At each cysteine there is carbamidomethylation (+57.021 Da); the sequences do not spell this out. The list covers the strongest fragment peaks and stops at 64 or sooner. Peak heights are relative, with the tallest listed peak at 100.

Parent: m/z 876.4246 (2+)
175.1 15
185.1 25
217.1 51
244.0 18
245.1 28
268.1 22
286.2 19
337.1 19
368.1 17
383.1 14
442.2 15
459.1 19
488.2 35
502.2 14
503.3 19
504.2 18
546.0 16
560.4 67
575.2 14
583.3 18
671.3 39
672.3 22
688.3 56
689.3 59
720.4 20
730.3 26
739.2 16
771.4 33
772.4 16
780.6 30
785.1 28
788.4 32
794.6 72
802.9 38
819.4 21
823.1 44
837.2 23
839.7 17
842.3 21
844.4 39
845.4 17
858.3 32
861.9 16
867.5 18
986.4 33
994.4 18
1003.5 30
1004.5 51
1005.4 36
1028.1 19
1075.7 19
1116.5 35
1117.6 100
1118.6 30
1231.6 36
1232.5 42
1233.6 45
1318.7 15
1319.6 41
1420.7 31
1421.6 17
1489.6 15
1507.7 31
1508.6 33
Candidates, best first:
1) FPSTSDLESVQ(+0.98)GSIQR, strong, 95%
Mods: deamidation on Q11
Calculated monoisotopic mass: 1750.8374 Da
Error: -1.5 ppm
Source protein: Phycobilisome protein (Tery_0996, Q117F0)
Position in protein: 18-33
Organism: Trichodesmium erythraeum
Residues whose order the peaks leave open: E8-S9, S13-Q15
Marked peaks: y1 at 175.1; a2 at 217.1; b2 at 245.1; y2-NH3 at 286.2; b5-H2O at 502.2; y4 at 503.3; y5 at 560.4; y6-H2O at 671.3; y6 at 689.3; a7 at 720.4; b7-H2O at 730.3; y7-NH3 at 771.4; y7-NH3 iso1 at 772.4; y7 at 788.4; y15++ at 802.9; prec-H2O++ at 867.5; y9 at 1004.5; y9 iso1 at 1005.4; y10 at 1117.6; y10 iso1 at 1118.6; b12-H2O at 1231.6; y11 at 1232.5; y12 at 1319.6; y13 at 1420.7; y13 iso1 at 1421.6; y14-H2O at 1489.6; y14 at 1507.7; y14 iso1 at 1508.6

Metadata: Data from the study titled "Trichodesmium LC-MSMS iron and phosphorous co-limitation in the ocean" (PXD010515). The sample under study is from Trichodesmium erythraeum IMS101. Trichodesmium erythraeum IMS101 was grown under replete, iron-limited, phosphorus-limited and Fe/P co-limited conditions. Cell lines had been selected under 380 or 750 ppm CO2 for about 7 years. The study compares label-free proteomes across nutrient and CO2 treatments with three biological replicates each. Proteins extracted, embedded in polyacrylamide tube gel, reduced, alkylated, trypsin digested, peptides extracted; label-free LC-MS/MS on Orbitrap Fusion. Sample details: strain: IMS101. Protein digestion was performed with trypsin. The mass spectrometer used for acquisition was Orbitrap Fusion. Low-resolution MS/MS; allow 0.5 m/z on fragment masses.